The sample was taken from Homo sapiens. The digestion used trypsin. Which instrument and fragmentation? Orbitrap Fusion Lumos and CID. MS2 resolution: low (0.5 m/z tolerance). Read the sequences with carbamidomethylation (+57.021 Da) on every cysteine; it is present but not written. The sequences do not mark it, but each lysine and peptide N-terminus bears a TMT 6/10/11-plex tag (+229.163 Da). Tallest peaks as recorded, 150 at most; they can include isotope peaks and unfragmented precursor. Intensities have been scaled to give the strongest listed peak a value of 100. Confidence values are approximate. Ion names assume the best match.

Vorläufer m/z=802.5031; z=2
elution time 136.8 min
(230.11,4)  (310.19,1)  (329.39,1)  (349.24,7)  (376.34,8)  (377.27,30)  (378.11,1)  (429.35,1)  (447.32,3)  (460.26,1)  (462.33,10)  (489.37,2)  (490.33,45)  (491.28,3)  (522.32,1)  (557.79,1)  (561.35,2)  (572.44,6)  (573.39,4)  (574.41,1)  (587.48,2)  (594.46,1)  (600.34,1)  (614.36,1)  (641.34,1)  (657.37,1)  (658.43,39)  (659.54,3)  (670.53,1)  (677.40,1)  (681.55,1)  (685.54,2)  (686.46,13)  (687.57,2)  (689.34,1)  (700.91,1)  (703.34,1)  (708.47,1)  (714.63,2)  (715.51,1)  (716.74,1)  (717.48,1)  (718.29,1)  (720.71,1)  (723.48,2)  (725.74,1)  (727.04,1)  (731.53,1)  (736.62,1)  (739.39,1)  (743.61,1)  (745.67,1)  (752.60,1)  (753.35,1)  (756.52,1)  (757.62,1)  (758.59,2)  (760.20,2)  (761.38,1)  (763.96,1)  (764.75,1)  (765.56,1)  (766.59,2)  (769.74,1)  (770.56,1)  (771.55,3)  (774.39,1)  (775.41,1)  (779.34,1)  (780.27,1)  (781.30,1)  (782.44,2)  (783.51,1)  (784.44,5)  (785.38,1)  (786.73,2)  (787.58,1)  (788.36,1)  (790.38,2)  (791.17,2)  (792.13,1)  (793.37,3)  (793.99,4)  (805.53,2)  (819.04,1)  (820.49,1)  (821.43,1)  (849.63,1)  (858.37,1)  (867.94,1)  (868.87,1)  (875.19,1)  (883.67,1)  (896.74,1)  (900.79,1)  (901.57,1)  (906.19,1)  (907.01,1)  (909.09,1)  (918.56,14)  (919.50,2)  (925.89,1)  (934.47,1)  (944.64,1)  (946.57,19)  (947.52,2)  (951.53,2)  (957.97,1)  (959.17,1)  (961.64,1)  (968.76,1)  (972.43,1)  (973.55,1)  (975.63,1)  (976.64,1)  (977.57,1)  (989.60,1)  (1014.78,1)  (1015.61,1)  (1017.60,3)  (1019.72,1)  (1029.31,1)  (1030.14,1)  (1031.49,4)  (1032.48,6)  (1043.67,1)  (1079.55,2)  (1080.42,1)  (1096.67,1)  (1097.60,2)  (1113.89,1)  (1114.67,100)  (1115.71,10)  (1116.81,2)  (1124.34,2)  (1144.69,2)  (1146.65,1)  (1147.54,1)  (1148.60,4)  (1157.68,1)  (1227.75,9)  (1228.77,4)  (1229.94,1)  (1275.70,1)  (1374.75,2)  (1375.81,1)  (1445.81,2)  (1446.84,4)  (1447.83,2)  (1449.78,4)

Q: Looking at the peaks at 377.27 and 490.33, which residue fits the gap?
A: The gap amounts to 113.06; the matching residue is leucine or isoleucine (L/I) at residue mass 113.08.

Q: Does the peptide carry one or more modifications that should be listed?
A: The answer is no.

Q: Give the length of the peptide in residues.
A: A total of 10 residues.

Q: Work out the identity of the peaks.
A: 376.34 is y1 +K | 447.32 is y2 +A | 658.43 is y4 +PN | 918.56 is y6 +LF | 1017.60 is y7 +V | 1114.67 is y8 +P | 1227.75 is y9 +I | 377.27 is b1 +F | 490.33 is b2 +I | 686.46 is b4 +PV | 946.57 is b6 +LF | 1228.77 is b9 +PNA | 1097.60 is y8-NH3 | 349.24 is a1 | 462.33 is a2 | 771.55 is a5 | 378.11 is b1 13C | 491.28 is b2 13C | 659.54 is y4 13C | 687.57 is b4 13C | 919.50 is y6 13C | 947.52 is b6 13C | 1115.71 is y8 13C | 1229.94 is b9 13C

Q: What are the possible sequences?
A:
1) FIPVLFPNAK (99%)

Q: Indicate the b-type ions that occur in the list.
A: b1, b2, b4, b6 and b9.

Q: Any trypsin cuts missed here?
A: None were missed.